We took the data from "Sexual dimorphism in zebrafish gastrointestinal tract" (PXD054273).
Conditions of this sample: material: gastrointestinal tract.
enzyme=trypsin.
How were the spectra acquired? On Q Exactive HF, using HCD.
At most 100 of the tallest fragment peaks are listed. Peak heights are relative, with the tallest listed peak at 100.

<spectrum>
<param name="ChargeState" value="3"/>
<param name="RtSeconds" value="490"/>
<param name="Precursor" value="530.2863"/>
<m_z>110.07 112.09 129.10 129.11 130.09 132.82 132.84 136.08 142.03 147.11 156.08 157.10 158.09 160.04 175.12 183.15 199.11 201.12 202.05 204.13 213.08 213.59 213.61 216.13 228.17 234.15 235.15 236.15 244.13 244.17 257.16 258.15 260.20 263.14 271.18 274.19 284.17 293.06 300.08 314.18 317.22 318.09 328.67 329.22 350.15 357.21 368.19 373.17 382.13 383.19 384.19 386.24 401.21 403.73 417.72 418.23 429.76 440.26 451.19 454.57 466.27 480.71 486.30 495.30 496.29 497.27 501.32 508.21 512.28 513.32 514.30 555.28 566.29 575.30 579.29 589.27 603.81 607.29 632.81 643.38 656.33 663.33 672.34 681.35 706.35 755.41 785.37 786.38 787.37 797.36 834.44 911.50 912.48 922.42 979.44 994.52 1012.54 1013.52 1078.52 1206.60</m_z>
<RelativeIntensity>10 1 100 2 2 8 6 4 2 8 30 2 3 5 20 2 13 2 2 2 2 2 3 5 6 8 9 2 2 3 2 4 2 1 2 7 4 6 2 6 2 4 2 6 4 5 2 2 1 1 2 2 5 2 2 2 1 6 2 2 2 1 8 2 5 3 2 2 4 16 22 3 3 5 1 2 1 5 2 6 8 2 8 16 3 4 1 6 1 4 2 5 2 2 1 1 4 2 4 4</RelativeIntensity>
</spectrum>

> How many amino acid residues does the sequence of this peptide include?
15 residues.

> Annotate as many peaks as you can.
y1 (156.08), y2 (284.17), y4 (440.26), y5 (555.28), y6 (656.33), y6++ (328.67), y7 (755.41), y9 (911.50), y10 (1012.54), y12++ (632.81), y13++ (681.35), y13+++ (454.57), b2 (228.17), b7++ (368.19), b8 (834.44), b8++ (417.72), b11++ (575.30), b12 (1206.60), b12++ (603.81), y10-H2O (994.52), y13-H2O++ (672.34), b11-H2O++ (566.29), internal TGV (258.15), internal PDH (350.15), internal TGVV (357.21), internal VTDG (373.17), internal PDHT (451.19), internal PDHTG (508.21), imm(H) (110.07)

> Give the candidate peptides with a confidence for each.
#1 VKPDHTGVVTDGVKH [confident]